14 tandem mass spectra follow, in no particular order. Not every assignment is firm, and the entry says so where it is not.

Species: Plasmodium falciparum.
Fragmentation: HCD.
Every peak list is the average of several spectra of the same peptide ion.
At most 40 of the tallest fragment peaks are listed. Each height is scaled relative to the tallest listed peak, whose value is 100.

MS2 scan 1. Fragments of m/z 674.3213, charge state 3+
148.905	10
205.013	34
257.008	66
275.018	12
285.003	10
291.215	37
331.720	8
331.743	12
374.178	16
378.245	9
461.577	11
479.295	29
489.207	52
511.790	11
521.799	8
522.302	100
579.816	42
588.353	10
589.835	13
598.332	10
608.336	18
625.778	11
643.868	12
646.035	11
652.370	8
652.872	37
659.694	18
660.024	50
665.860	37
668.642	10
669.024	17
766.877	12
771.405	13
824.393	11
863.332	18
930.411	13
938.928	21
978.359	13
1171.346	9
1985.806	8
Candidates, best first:
1. [iTRAQ4plex]-NDDMQDDK[iTRAQ4plex]YETSK[iTRAQ4plex] [confident, 99%]
Chemical formula: C75[13C]9H133N20[15N]3O32S
Intensity explained: 46%
Fragment ions:
148.905	10	unknown
205.013	34	unknown
257.008	66	unknown
275.018	12	unknown
285.003	10	unknown
291.215	37	y1
331.720	8	unknown
331.743	12	unknown
374.178	16	b2
378.245	9	y2
461.577	11	unknown
479.295	29	y3
489.207	52	b3
511.790	11	unknown
521.799	8	unknown
522.302	100	y6++
579.816	42	y7++
588.353	10	unknown
589.835	13	unknown
598.332	10	unknown
608.336	18	y4
625.778	11	b8++
643.868	12	unknown
646.035	11	unknown
652.370	8	unknown
652.872	37	unknown
659.694	18	unknown
660.024	50	unknown
665.860	37	unknown
668.642	10	p-NH3+++
669.024	17	unknown
766.877	12	y10++
771.405	13	y5
824.393	11	y11++
863.332	18	b6
930.411	13	unknown
938.928	21	unknown
978.359	13	b7
1171.346	9	unknown
1985.806	8	unknown

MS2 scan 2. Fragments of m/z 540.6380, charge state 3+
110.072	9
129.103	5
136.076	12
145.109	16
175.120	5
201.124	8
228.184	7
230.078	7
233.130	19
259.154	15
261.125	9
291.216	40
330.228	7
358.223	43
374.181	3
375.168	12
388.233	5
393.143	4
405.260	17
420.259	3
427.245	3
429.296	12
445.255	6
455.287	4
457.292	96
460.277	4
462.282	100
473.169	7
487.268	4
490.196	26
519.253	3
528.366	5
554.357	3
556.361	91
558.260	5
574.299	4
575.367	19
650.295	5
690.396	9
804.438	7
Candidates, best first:
1. [iTRAQ4plex]-NVVVPYNDIGNK[iTRAQ4plex] [confident, 99%]
Chemical formula: C67[13C]6H118N18[15N]2O21
Intensity explained: 87%
Fragment ions:
110.072	9	unknown
129.103	5	unknown
136.076	12	immonium Y
145.109	16	tag ion
175.120	5	unknown
201.124	8	unknown
228.184	7	unknown
230.078	7	int(ND)
233.130	19	int(PY-CO)
259.154	15	b1
261.125	9	int(PY)
291.216	40	y1
330.228	7	a2
358.223	43	b2
374.181	3	unknown
375.168	12	int(PYN)
388.233	5	y2-NH3
393.143	4	int(YND)
405.260	17	y2
420.259	3	unknown
427.245	3	unknown
429.296	12	a3
445.255	6	y3-NH3
455.287	4	unknown
457.292	96	b3
460.277	4	unknown
462.282	100	y3
473.169	7	unknown
487.268	4	unknown
490.196	26	int(PYND)
519.253	3	unknown
528.366	5	a4
554.357	3	unknown
556.361	91	b4
558.260	5	unknown
574.299	4	unknown
575.367	19	y4
650.295	5	unknown
690.396	9	y5
804.438	7	y6

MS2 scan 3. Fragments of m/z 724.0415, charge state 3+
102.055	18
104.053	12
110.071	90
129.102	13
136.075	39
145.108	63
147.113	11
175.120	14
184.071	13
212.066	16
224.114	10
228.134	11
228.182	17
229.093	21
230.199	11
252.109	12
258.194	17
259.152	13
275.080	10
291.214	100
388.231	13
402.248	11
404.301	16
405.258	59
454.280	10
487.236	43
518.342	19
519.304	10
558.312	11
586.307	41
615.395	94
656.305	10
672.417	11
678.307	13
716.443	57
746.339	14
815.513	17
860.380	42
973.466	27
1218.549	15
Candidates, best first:
1. [iTRAQ4plex]-NNNVC[Carbamidomethyl]NIMNHVTPLNK[iTRAQ4plex] [confident, 99%]
Chemical formula: C85[13C]6H152N28[15N]2O27S2
Intensity explained: 77%
Fragment ions:
102.055	18	unknown
104.053	12	immonium M
110.071	90	immonium H
129.102	13	unknown
136.075	39	unknown
145.108	63	tag ion
147.113	11	unknown
175.120	14	unknown
184.071	13	unknown
212.066	16	unknown
224.114	10	int(NH-CO)
228.134	11	int(NI)
228.182	17	unknown
229.093	21	int(NN)
230.199	11	unknown
252.109	12	int(NH)
258.194	17	unknown
259.152	13	b1
275.080	10	int(C[Carbamidomethyl]N)
291.214	100	y1
388.231	13	y2-NH3
402.248	11	unknown
404.301	16	unknown
405.258	59	y2
454.280	10	unknown
487.236	43	b3
518.342	19	y3
519.304	10	unknown
558.312	11	a4
586.307	41	b4
615.395	94	y4
656.305	10	unknown
672.417	11	unknown
678.307	13	b10++
716.443	57	y5
746.339	14	b5
815.513	17	y6
860.380	42	b6
973.466	27	b7
1218.549	15	b9

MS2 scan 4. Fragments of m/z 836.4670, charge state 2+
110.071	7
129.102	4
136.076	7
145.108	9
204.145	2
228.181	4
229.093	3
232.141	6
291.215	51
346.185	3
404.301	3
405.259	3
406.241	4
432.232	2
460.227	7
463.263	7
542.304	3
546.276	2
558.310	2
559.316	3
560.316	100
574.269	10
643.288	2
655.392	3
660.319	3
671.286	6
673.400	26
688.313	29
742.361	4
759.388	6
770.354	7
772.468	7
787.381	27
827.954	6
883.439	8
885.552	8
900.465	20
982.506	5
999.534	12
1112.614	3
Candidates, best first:
1. [iTRAQ4plex]-SNNNNVLVLPGDK[iTRAQ4plex] [confident, 99%]
Chemical formula: C66[13C]6H122N20[15N]2O23
Intensity explained: 91%
Fragment ions:
110.071	7	unknown
129.102	4	unknown
136.076	7	unknown
145.108	9	tag ion
204.145	2	a1
228.181	4	unknown
229.093	3	int(NN)
232.141	6	b1
291.215	51	y1
346.185	3	b2
404.301	3	unknown
405.259	3	unknown
406.241	4	y2
432.232	2	a3
460.227	7	b3
463.263	7	y3
542.304	3	y4-H2O
546.276	2	a4
558.310	2	unknown
559.316	3	unknown
560.316	100	y4
574.269	10	b4
643.288	2	unknown
655.392	3	y5-H2O
660.319	3	a5
671.286	6	b5-NH3
673.400	26	y5
688.313	29	b5
742.361	4	unknown
759.388	6	a6
770.354	7	b6-NH3
772.468	7	y6
787.381	27	b6
827.954	6	p-NH3++
883.439	8	b7-NH3
885.552	8	y7
900.465	20	b7
982.506	5	b8-NH3
999.534	12	b8
1112.614	3	b9

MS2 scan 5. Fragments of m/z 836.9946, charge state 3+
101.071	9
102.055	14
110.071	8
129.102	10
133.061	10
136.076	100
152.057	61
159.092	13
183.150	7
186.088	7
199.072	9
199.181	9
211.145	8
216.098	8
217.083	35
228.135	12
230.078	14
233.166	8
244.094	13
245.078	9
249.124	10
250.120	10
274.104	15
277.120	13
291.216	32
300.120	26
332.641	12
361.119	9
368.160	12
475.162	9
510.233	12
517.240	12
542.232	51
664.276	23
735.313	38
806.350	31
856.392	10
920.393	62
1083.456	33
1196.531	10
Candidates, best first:
1. [iTRAQ4plex]-NEEM[Oxidation]AANYLFENMNDFTS[Phospho]E [leaning, 75%]
2. [iTRAQ4plex]-NEEM[Oxidation]AANYLFENMNDFT[Phospho]SE [doubtful, 15%]
Fragment ions (best match):
101.071	9	unknown
102.055	14	immonium E
110.071	8	unknown
129.102	10	unknown
133.061	10	unknown
136.076	100	immonium Y
152.057	61	unknown
159.092	13	unknown
183.150	7	unknown
186.088	7	int(AN)
199.072	9	unknown
199.181	9	unknown
211.145	8	unknown
216.098	8	int(EN-CO)
217.083	35	y2-H3PO4
228.135	12	unknown
230.078	14	int(ND)
233.166	8	unknown
244.094	13	int(EN)
245.078	9	unknown
249.124	10	int(FT)
250.120	10	unknown
274.104	15	unknown
277.120	13	int(FE)
291.216	32	unknown
300.120	26	unknown
332.641	12	unknown
361.119	9	int(MND)
368.160	12	unknown
475.162	9	int(NMND)
510.233	12	unknown
517.240	12	b3
542.232	51	unknown
664.276	23	b4
735.313	38	b5
806.350	31	b6
856.392	10	b7-CH4SO
920.393	62	b7
1083.456	33	b8
1196.531	10	b9

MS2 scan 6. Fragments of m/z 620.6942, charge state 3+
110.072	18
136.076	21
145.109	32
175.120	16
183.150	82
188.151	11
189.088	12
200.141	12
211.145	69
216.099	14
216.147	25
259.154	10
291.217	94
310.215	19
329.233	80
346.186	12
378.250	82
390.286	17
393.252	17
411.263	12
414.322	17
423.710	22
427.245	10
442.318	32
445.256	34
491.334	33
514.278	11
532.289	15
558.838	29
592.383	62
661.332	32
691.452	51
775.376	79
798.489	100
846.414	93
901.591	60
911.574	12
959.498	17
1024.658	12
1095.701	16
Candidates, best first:
1. [iTRAQ4plex]-NSVSENAIPIVTLSK[iTRAQ4plex] [confident, 99%]
Chemical formula: C76[13C]6H142N20[15N]2O26
Intensity explained: 65%
Fragment ions:
110.072	18	unknown
136.076	21	unknown
145.109	32	tag ion
175.120	16	unknown
183.150	82	int(IP-CO)
188.151	11	unknown
189.088	12	unknown
200.141	12	unknown
211.145	69	int(IP)
216.099	14	unknown
216.147	25	unknown
259.154	10	b1
291.217	94	y1
310.215	19	int(PIV)
329.233	80	unknown
346.186	12	b2
378.250	82	y2
390.286	17	unknown
393.252	17	unknown
411.263	12	int(PIVT)
414.322	17	unknown
423.710	22	unknown
427.245	10	b3-H2O
442.318	32	unknown
445.256	34	b3
491.334	33	y3
514.278	11	b4-H2O
532.289	15	b4
558.838	29	unknown
592.383	62	y4
661.332	32	b5
691.452	51	y5
775.376	79	b6
798.489	100	unknown
846.414	93	b7
901.591	60	y7
911.574	12	unknown
959.498	17	b8
1024.658	12	unknown
1095.701	16	unknown

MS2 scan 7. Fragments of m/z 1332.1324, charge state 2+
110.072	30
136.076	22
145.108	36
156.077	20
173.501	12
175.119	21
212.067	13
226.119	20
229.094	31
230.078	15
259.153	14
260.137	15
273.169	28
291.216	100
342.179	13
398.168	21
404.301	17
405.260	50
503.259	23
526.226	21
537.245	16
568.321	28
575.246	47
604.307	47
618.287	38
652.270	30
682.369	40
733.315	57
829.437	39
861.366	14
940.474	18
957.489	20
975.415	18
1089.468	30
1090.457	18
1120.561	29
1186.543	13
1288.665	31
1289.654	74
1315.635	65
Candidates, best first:
1. [iTRAQ4plex]-QTEDDQNNINNIYQFNYNK[iTRAQ4plex] [confident, 99%]
Chemical formula: C109[13C]6H171N31[15N]2O40
Intensity explained: 55%
Fragment ions:
110.072	30	unknown
136.076	22	immonium Y
145.108	36	tag ion
156.077	20	unknown
173.501	12	unknown
175.119	21	unknown
212.067	13	unknown
226.119	20	unknown
229.094	31	int(NN)
230.078	15	unknown
259.153	14	unknown
260.137	15	unknown
273.169	28	b1
291.216	100	y1
342.179	13	int(NNI)
398.168	21	unknown
404.301	17	unknown
405.260	50	y2
503.259	23	b3
526.226	21	unknown
537.245	16	unknown
568.321	28	y3
575.246	47	unknown
604.307	47	unknown
618.287	38	b4
652.270	30	unknown
682.369	40	y4
733.315	57	b5
829.437	39	y5
861.366	14	b6
940.474	18	y6-NH3
957.489	20	y6
975.415	18	b7
1089.468	30	b8
1090.457	18	b8 isotope
1120.561	29	y7
1186.543	13	unknown
1288.665	31	unknown
1289.654	74	unknown
1315.635	65	unknown

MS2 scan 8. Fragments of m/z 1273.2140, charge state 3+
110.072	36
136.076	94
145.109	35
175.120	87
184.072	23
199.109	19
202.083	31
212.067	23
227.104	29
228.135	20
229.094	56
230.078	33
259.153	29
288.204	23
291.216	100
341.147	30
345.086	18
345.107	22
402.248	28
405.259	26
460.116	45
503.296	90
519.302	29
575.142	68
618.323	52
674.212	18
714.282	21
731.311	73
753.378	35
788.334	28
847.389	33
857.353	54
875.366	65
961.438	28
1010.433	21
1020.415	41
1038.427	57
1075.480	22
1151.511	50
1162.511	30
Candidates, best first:
1. [iTRAQ4plex]-NENNDGSYINSNGSYINNPENSNSNNNDDTNLR [fairly confident, 90%]
Chemical formula: C148[13C]3H229N50[15N]O66
Intensity explained: 75%
Fragment ions:
110.072	36	unknown
136.076	94	immonium Y
145.109	35	tag ion
175.120	87	y1
184.072	23	int(NS-H2O)
199.109	19	int(PE-CO)
202.083	31	int(NS)
212.067	23	unknown
227.104	29	int(PE)
228.135	20	int(IN)
229.094	56	int(NN)
230.078	33	int(ND)
259.153	29	b1
288.204	23	y2
291.216	100	unknown
341.147	30	int(NPE)
345.086	18	unknown
345.107	22	int(NDD)
402.248	28	y3
405.259	26	unknown
460.116	45	unknown
503.296	90	y4
519.302	29	unknown
575.142	68	unknown
618.323	52	y5
674.212	18	unknown
714.282	21	b5-NH3
731.311	73	b5
753.378	35	unknown
788.334	28	b6
847.389	33	y7
857.353	54	b7-H2O
875.366	65	b7
961.438	28	y8
1010.433	21	a8
1020.415	41	b8-H2O
1038.427	57	b8
1075.480	22	y9
1151.511	50	b9
1162.511	30	y10

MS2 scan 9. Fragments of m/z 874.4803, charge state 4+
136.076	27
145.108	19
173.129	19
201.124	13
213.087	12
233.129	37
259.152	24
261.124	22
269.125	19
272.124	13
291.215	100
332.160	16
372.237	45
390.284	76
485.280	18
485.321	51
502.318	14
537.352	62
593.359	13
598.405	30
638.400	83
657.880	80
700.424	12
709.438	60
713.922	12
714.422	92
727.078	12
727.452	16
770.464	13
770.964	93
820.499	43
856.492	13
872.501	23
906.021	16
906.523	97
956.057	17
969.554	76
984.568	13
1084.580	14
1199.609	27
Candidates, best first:
1. [iTRAQ4plex]-NIILEEGK[iTRAQ4plex]EILVGDVGQTVDDPYATFVK[iTRAQ4plex] [confident, 99%]
Chemical formula: C150[13C]9H256N35[15N]3O49
Intensity explained: 93%
Fragment ions:
136.076	27	immonium Y
145.108	19	tag ion
173.129	19	int(TV-CO)
201.124	13	int(TV)
213.087	12	int(DP)
233.129	37	int(PY-CO)
259.152	24	b1
261.124	22	int(PY)
269.125	19	unknown
272.124	13	int(VGD)
291.215	100	y1
332.160	16	int(PYA)
372.237	45	b2
390.284	76	y2
485.280	18	y7++
485.321	51	b3
502.318	14	unknown
537.352	62	y3
593.359	13	b8++
598.405	30	b4
638.400	83	y4
657.880	80	b9++
700.424	12	unknown
709.438	60	y5
713.922	12	unknown
714.422	92	b10++
727.078	12	unknown
727.452	16	b5
770.464	13	unknown
770.964	93	b11++
820.499	43	b12++
856.492	13	b6
872.501	23	y6
906.021	16	unknown
906.523	97	b14++
956.057	17	b15++
969.554	76	y7
984.568	13	b16++
1084.580	14	y8
1199.609	27	y9

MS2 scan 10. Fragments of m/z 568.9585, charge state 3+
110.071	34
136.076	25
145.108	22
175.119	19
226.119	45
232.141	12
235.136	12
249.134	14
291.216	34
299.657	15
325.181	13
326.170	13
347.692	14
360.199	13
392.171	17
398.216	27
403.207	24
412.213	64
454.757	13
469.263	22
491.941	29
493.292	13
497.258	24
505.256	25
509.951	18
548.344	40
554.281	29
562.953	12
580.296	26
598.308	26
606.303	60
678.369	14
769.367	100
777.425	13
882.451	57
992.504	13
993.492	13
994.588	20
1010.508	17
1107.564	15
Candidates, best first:
1. [iTRAQ4plex]-NTHTPQIYTLC[Carbamidomethyl]GR [confident, 99%]
Chemical formula: C70[13C]3H117N22[15N]O22S
Intensity explained: 73%
Fragment ions:
110.071	34	immonium H
136.076	25	immonium Y
145.108	22	tag ion
175.119	19	y1
226.119	45	int(PQ)
232.141	12	y2
235.136	12	unknown
249.134	14	b3++
291.216	34	unknown
299.657	15	b4++
325.181	13	unknown
326.170	13	unknown
347.692	14	unknown
360.199	13	b2
392.171	17	y3
398.216	27	unknown
403.207	24	b6-H2O++
412.213	64	b6++
454.757	13	unknown
469.263	22	a3
491.941	29	unknown
493.292	13	unknown
497.258	24	b3
505.256	25	y4
509.951	18	unknown
548.344	40	unknown
554.281	29	y9++
562.953	12	p-H2O+++
580.296	26	b4-H2O
598.308	26	b4
606.303	60	y5
678.369	14	unknown
769.367	100	y6
777.425	13	unknown
882.451	57	y7
992.504	13	y8-H2O
993.492	13	y8-NH3
994.588	20	unknown
1010.508	17	y8
1107.564	15	y9

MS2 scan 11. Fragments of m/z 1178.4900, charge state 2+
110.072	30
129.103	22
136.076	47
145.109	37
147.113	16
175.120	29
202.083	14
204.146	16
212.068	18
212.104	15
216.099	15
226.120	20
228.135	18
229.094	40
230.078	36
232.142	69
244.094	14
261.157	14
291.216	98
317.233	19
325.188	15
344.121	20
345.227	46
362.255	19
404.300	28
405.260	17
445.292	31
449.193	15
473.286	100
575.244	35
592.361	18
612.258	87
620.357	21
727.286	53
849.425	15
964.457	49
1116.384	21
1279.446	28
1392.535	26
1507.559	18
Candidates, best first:
1. [iTRAQ4plex]-SIQFNDDIYC[Carbamidomethyl]NDDYC[Carbamidomethyl]NR [confident, 99%]
Chemical formula: C95[13C]3H142N27[15N]O36S2
Intensity explained: 64%
Fragment ions:
110.072	30	unknown
129.103	22	unknown
136.076	47	immonium Y
145.109	37	tag ion
147.113	16	unknown
175.120	29	y1
202.083	14	int(ND-CO)
204.146	16	a1
212.068	18	unknown
212.104	15	unknown
216.099	15	unknown
226.120	20	unknown
228.135	18	unknown
229.094	40	unknown
230.078	36	int(ND)
232.142	69	b1
244.094	14	unknown
261.157	14	unknown
291.216	98	unknown
317.233	19	a2
325.188	15	unknown
344.121	20	unknown
345.227	46	b2
362.255	19	unknown
404.300	28	unknown
405.260	17	unknown
445.292	31	a3
449.193	15	y3
473.286	100	b3
575.244	35	unknown
592.361	18	a4
612.258	87	y4
620.357	21	b4
727.286	53	y5
849.425	15	b6
964.457	49	b7
1116.384	21	y8
1279.446	28	y9
1392.535	26	y10
1507.559	18	y11

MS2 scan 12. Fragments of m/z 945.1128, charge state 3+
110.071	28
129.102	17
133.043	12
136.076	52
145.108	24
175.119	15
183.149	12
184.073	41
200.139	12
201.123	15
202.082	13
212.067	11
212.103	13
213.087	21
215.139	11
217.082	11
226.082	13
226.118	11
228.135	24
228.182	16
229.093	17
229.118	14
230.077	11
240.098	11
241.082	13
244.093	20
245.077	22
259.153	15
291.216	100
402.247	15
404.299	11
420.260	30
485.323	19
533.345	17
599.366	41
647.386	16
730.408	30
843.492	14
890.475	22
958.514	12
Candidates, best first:
1. [iTRAQ4plex]-NILNMLDEETS[Phospho]SVC[Carbamidomethyl]INENLEK[iTRAQ4plex] [doubtful, 35%]
2. [iTRAQ4plex]-NILNMLDEETSS[Phospho]VC[Carbamidomethyl]INENLEK[iTRAQ4plex] [doubtful, 35%]
3. [iTRAQ4plex]-NILNMLDEET[Phospho]SSVC[Carbamidomethyl]INENLEK[iTRAQ4plex] [doubtful, 25%]
Fragment ions (best match):
110.071	28	unknown
129.102	17	unknown
133.043	12	immonium C(cam)
136.076	52	unknown
145.108	24	tag ion
175.119	15	unknown
183.149	12	unknown
184.073	41	unknown
200.139	12	int(LN-CO)
201.123	15	int(LD-CO)
202.082	13	unknown
212.067	11	unknown
212.103	13	unknown
213.087	21	unknown
215.139	11	unknown
217.082	11	int(DE-CO)
226.082	13	int(NE-H2O)
226.118	11	unknown
228.135	24	int(LN)
228.182	16	unknown
229.093	17	unknown
229.118	14	int(LD)
230.077	11	unknown
240.098	11	unknown
241.082	13	unknown
244.093	20	int(NE)
245.077	22	int(DE)
259.153	15	b1
291.216	100	y1
402.247	15	y2-H2O
404.299	11	unknown
420.260	30	y2
485.323	19	b3
533.345	17	y3
599.366	41	b4
647.386	16	y4
730.408	30	b5
843.492	14	b6
890.475	22	y6
958.514	12	b7

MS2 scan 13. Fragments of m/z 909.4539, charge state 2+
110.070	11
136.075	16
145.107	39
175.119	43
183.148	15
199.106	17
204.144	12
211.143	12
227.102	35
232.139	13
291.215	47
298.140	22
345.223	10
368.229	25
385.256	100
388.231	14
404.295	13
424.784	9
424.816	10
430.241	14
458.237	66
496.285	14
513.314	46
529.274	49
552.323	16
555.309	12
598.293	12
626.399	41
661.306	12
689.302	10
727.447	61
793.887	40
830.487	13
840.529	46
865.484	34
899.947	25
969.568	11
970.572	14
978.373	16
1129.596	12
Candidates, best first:
1. [iTRAQ4plex]-SPEAC[Carbamidomethyl]C[Carbamidomethyl]ELTLQPLR [confident, 99%]
Chemical formula: C73[13C]3H128N21[15N]O25S2
Intensity explained: 75%
Fragment ions:
110.070	11	unknown
136.075	16	unknown
145.107	39	tag ion
175.119	43	y1
183.148	15	int(PL-CO)
199.106	17	int(PE-CO)
204.144	12	a1
211.143	12	int(PL)
227.102	35	int(PE)
232.139	13	b1
291.215	47	unknown
298.140	22	int(PEA)
345.223	10	unknown
368.229	25	y3-NH3
385.256	100	y3
388.231	14	unknown
404.295	13	unknown
424.784	9	unknown
424.816	10	unknown
430.241	14	a3
458.237	66	b3
496.285	14	y4-NH3
513.314	46	y4
529.274	49	b4
552.323	16	unknown
555.309	12	unknown
598.293	12	unknown
626.399	41	y5
661.306	12	a5
689.302	10	b5
727.447	61	y6
793.887	40	y13++
830.487	13	unknown
840.529	46	y7
865.484	34	unknown
899.947	25	unknown
969.568	11	y8
970.572	14	unknown
978.373	16	b7
1129.596	12	y9

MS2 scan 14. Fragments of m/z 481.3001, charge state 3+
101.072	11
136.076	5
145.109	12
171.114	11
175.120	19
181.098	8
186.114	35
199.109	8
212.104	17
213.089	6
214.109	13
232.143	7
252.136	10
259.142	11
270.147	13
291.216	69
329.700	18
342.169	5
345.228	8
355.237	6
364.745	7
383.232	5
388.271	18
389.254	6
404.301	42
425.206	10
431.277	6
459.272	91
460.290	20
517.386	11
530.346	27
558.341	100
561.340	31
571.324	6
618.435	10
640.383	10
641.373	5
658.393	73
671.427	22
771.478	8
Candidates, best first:
1. [iTRAQ4plex]-SLNVLLPTAITR [confident, 99%]
Chemical formula: C62[13C]3H116N17[15N]O18
Intensity explained: 66%
Fragment ions:
101.072	11	unknown
136.076	5	unknown
145.109	12	tag ion
171.114	11	int(PT-CO)
175.120	19	y1
181.098	8	int(PT-H2O)
186.114	35	unknown
199.109	8	int(PT)
212.104	17	unknown
213.089	6	unknown
214.109	13	unknown
232.143	7	b1
252.136	10	int(PTA-H2O)
259.142	11	y2-NH3
270.147	13	int(PTA)
291.216	69	unknown
329.700	18	y6++
342.169	5	unknown
345.228	8	b2
355.237	6	unknown
364.745	7	unknown
383.232	5	int(LPTA)
388.271	18	unknown
389.254	6	y3
404.301	42	unknown
425.206	10	unknown
431.277	6	a3
459.272	91	b3
460.290	20	y4
517.386	11	unknown
530.346	27	a4
558.341	100	b4
561.340	31	y5
571.324	6	unknown
618.435	10	unknown
640.383	10	y6-H2O
641.373	5	y6-NH3
658.393	73	y6
671.427	22	b5
771.478	8	y7